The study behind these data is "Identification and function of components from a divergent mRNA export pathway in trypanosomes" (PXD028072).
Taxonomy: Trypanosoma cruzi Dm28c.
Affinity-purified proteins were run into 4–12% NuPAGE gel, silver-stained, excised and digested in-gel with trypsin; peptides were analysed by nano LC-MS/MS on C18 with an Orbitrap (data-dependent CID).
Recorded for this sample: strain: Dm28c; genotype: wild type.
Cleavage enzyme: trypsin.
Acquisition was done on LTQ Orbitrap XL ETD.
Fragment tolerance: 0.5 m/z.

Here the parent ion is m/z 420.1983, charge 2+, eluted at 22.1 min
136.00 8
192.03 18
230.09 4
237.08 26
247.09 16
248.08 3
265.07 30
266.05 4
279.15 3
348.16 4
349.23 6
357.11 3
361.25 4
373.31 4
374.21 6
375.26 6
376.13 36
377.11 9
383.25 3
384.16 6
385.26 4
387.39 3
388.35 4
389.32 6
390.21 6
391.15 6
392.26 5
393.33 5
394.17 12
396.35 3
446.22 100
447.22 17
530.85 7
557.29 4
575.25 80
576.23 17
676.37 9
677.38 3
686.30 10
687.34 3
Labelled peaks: y3 (349.23) | y4 (446.22) | y5 (575.25) | y6 (676.37) | b2 (265.07) | b3 (394.17) | y5-H2O (557.29) | b2-H2O (247.09) | b3-H2O (376.13) | a2 (237.08) | b3-H2O isotope (377.11) | y4 isotope (447.22) | y5 isotope (576.23) | y6 isotope (677.38)
Rank 1: YTEPSSR, 0.99
Elemental formula: C35H54N10O14
Bonds covered: 4 of 6
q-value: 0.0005
Residues the ladder does not order: S5-R7